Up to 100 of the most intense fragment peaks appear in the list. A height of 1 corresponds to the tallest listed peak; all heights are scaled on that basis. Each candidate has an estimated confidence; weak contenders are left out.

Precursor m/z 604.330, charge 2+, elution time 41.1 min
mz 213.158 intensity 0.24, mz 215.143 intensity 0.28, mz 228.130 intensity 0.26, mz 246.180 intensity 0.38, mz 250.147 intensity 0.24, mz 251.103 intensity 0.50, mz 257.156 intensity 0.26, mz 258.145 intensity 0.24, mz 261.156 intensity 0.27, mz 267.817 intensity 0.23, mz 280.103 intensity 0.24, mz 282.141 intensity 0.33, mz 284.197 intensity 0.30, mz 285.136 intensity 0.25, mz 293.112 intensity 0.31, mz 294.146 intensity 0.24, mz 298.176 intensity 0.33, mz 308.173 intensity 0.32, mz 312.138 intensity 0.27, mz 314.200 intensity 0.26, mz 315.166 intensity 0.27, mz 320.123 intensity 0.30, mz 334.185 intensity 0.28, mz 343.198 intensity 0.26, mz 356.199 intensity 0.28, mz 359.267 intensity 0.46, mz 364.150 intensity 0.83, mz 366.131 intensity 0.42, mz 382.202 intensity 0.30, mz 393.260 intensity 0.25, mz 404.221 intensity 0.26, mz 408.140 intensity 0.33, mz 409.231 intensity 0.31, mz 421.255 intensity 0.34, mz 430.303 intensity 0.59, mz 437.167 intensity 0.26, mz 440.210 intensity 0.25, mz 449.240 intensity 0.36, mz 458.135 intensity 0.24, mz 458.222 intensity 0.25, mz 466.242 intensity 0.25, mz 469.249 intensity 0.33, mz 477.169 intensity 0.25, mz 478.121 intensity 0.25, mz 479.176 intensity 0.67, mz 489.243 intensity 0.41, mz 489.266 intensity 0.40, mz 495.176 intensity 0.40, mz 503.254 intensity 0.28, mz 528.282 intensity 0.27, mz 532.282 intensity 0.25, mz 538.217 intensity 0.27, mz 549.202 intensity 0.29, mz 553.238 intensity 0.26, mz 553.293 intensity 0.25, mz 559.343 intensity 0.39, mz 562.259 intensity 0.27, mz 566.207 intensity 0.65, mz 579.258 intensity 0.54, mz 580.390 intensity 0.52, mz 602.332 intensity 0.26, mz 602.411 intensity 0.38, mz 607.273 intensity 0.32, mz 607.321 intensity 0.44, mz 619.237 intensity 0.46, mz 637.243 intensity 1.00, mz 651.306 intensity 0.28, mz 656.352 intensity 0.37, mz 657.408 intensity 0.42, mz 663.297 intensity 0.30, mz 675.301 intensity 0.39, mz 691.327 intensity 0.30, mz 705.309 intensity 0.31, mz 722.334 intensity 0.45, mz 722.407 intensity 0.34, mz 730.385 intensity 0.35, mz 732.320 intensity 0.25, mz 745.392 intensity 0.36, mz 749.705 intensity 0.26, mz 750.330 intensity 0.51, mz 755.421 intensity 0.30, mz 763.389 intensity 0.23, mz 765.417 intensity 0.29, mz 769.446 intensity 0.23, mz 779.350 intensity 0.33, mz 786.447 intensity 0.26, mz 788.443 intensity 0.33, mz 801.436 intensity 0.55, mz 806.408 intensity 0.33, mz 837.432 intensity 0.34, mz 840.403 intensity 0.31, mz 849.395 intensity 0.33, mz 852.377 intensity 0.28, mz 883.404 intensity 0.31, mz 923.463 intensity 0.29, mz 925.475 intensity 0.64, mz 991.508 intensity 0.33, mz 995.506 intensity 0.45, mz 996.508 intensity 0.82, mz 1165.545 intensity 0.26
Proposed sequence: LVASDYEALVK (strong)
Mods: none; Molecular formula: C55H90N12O18; Calculated mass: 1206.6496 Da; Intensity explained: 12%; Neutral mass: 1206.645 Da; Stretches of unproven order: L1-V2, V10-K11
Peak identities:
246.180	y2
359.267	y3
430.303	y4
559.343	y5
722.407	y6
837.432	y7
995.506	y9
213.158	b2
284.197	b3
849.395	b8
489.243	y9-H2O^2+

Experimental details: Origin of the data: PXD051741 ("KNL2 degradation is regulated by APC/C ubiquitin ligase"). The sample derives from Arabidopsis thaliana. Sample details: extract: IgG bead affinity purification, in-gel tryptic digest. Proteins were proteolysed with trypsin. Source instrument: maXis.